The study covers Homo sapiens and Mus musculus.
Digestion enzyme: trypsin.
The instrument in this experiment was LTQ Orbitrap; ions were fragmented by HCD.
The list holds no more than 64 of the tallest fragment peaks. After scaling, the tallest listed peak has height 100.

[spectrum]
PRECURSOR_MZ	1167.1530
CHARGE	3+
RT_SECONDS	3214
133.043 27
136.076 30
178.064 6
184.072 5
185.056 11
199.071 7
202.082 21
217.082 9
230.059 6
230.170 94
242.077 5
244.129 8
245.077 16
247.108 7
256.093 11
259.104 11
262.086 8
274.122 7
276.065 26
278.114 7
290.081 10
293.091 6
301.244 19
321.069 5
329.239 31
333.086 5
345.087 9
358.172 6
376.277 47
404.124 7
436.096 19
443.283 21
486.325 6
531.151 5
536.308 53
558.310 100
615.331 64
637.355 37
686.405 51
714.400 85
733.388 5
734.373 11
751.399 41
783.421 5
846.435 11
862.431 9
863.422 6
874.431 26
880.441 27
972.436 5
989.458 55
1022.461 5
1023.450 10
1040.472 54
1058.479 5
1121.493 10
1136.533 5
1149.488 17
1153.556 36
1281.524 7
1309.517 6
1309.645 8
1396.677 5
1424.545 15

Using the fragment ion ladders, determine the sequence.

For precursor m/z 1167.1530 and charge 3+: neutral mass 3498.437 Da.

Beginning at water plus a proton (19.018), read the y ions from the C-terminus:
y1 376.277: +357.259 = K(+229.16)
y2 536.308: +160.031 = C(+57.02)
y3 637.355: +101.047 = T
y4 751.399: +114.044 = N
y5 880.441: +129.042 = E
y6 1040.472: +160.031 = C(+57.02)
y7 1153.556: +113.084 = L/I
y ion 1309.645: +156.089 = possibly R, or G + V
y ion 1396.677: +87.032 = S
Delta mass, final y ion to intact peptide (MH+): 2102.77 = a gap that this step does not resolve

b ladder, starting at 1.007 for a proton, read from the N-terminus:
b1 329.239: +328.232 = V with the terminal +229.16
b2 443.283: +114.044 = N
b3 558.310: +115.027 = D
b4 615.331: +57.021 = G
b5 714.400: +99.069 = V
b6 874.431: +160.031 = C(+57.02)
b7 989.458: +115.027 = D
b8 1149.488: +160.030 = C(+57.02)
b9 1309.517: +160.029 = C(+57.02)
b10 1424.545: +115.028 = D

Given the precursor mass, the b ion at 1424.545 and the y ion at 1396.677 break bonds that are 679.23 apart: a gap that this step does not resolve

So far the sequence reads (tmt)-VNDGVC(cam)DC(cam)C(cam)D[679.23 Da]S[156.089 Da]LC(cam)ENTC(cam)K(tmt), with masses in place of the unread parts. I and L are not distinguished.

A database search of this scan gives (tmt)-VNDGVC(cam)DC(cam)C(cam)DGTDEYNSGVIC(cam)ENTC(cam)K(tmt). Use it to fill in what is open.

679.23 Da is GTDEYN, whose residues add up to 679.245.
156.089 Da is GV, whose residues add up to 156.090.
Total: 3498.451 Da calculated, 3498.437 Da from the precursor.

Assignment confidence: 99%
Matched peaks: imm. C(cam) at 133.043; imm. Y at 136.076; internal NS-H2O at 184.072; internal TD-H2O at 199.071; internal NS at 202.082; internal TD at 217.082; whole tag at 230.170; internal SGV at 244.129; internal DE at 245.077; internal NSG at 259.104; internal TC(cam) at 262.086; internal IC(cam) at 274.122; internal C(cam)D at 276.065; internal YN at 278.114; internal C(cam)E at 290.081; a1 at 301.244; internal C(cam)C(cam) at 321.069; b1 at 329.239; internal C(cam)DG at 333.086; internal NSGV at 358.172; y1 at 376.277; internal C(cam)EN at 404.124; internal C(cam)DC(cam) at 436.096; b2 at 443.283; y2 at 536.308; b3 at 558.310; b4 at 615.331; y3 at 637.355; a5 at 686.405; b5 at 714.400; y4-H2O at 733.388; y4-NH3 at 734.373; y4 at 751.399; a6 at 846.435; y5-H2O at 862.431; y5-NH3 at 863.422; b6 at 874.431; y5 at 880.441; b7-NH3 at 972.436; b7 at 989.458; y6-H2O at 1022.461; y6-NH3 at 1023.450; y6 at 1040.472; a8 at 1121.493; y7-NH3 at 1136.533; b8 at 1149.488; y7 at 1153.556; a9 at 1281.524; b9 at 1309.517; y9 at 1309.645; y10 at 1396.677; b10 at 1424.545